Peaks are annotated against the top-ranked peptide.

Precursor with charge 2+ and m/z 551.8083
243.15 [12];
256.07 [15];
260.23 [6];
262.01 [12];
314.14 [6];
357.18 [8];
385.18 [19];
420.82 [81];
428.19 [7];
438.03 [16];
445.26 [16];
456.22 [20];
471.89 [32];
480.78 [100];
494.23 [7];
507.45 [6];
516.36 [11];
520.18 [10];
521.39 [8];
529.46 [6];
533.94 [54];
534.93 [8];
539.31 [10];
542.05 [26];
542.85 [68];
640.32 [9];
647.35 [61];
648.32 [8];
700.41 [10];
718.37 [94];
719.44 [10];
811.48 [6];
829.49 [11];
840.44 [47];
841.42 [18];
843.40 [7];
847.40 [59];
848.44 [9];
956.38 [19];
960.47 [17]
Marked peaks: y2-NH3+ at 243.15, b3+ at 256.07, y2+ at 260.23, y3-NH3+ at 314.14, a4+ at 357.18, b4+ at 385.18, y4+ at 445.26, b5+ at 456.22, y9-H2O++ at 471.89, y9++ at 480.78, y10-H2O++ at 507.45, y10++ at 516.36, b6-H2O+ at 539.31, precursor-H2O++ at 542.85, b7-H2O+ at 640.32, y6+ at 647.35, y6+ iso1 at 648.32, y7-H2O+ at 700.41, y7+ at 718.37, y7+ iso1 at 719.44, y8-H2O+ at 829.49, b9+ at 843.40, y8+ at 847.40, y8+ iso1 at 848.44, b10+ at 956.38, y9+ at 960.47
Best hit: AALEATTNALK
Chance of being right: 0.99
Not ruled out: none in contention
Mods: none | Theoretical neutral mass: 1101.6030 Da | Precursor mass error: -0.9 ppm | Bonds covered: 8 of 10 | Neutral mass: 1101.602 Da

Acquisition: The enzyme used for digestion was trypsin. Instrument: LTQ Orbitrap Velos, CID. The fragment scans are low resolution (about ±0.5 m/z).